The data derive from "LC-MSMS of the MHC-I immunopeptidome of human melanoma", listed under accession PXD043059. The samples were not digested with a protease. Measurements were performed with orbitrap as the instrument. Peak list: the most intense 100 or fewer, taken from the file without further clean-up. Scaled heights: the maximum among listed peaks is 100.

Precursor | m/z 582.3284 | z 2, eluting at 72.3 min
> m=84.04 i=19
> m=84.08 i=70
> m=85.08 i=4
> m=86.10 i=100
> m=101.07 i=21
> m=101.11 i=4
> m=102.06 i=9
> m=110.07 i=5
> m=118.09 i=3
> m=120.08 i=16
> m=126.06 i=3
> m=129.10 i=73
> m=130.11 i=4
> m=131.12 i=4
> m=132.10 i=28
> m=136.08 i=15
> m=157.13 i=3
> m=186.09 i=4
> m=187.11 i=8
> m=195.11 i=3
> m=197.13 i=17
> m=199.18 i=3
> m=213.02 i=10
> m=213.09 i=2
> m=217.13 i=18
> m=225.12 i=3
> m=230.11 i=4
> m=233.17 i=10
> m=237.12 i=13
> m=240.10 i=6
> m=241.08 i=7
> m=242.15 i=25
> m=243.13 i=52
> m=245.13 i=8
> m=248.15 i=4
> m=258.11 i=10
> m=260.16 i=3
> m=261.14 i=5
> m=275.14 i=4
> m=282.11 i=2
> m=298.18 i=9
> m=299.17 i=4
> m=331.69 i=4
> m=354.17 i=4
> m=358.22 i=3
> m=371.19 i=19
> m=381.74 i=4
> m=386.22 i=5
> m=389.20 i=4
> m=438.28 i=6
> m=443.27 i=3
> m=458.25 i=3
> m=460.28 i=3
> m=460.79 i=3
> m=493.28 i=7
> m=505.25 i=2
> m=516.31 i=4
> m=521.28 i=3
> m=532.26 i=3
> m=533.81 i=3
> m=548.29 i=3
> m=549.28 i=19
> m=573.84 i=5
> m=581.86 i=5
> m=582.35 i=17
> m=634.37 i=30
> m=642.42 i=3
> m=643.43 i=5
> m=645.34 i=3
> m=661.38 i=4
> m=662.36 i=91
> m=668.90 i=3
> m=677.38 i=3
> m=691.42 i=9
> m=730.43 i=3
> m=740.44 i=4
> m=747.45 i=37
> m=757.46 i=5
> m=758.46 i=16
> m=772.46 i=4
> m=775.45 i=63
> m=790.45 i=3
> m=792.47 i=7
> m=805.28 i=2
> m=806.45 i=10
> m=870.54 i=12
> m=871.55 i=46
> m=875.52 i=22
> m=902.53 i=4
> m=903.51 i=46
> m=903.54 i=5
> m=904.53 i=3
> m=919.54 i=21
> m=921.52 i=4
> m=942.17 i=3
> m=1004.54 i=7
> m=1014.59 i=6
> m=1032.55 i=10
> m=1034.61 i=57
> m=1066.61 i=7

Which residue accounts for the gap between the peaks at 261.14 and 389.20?
Gap of 128.06 observed, consistent with residue mass 128.06 for glutamine (Q).

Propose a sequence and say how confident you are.
RQTYIIQEL (99%)

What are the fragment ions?
immonium E-H2O 84.04 | immonium L/I 86.10 | immonium Q 101.07 | immonium E 102.06 | y1 132.10 | immonium Y 136.08 | y2-H2O 243.13 | y2 261.14 | b4^2 275.14 | b5^2 331.69 | y3-H2O 371.19 | b3 386.22 | y3 389.20 | a4 521.28 | b4-NH3 532.26 | b4 549.28 | a5 634.37 | b5-NH3 645.34 | b5 662.36 | a6 747.45 | b6 775.45 | b7 903.51 | b8 1032.55

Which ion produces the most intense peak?
The ion immonium L/I accounts for m/z 86.10: the immonium ion of leucine or isoleucine.